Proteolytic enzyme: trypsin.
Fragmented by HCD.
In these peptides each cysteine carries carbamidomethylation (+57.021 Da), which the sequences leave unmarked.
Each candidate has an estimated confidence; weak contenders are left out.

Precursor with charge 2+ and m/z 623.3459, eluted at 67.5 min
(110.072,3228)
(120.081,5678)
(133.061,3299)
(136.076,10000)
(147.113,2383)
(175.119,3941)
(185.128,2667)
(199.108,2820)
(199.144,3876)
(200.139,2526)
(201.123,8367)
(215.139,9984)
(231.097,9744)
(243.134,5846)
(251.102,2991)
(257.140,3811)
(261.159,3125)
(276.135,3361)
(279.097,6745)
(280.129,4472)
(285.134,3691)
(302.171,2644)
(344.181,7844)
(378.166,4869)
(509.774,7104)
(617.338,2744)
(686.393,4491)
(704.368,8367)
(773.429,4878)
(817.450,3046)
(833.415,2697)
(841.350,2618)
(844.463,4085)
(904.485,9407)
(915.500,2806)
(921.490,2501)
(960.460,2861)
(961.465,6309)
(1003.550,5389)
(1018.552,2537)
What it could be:
1) EIVSLSNQVTR (99%)
Molecular formula: C52H92N16O19 | Calculated monoisotopic mass: 1244.6725 Da | Mass error: +3.8 ppm | Matched intensity: 26% | Backbone bonds with an ion: 6 of 10
Labelled peaks:
175.119	y1
617.338	y5
704.368	y6
817.450	y7
904.485	y8
1003.550	y9
243.134	b2
215.139	a2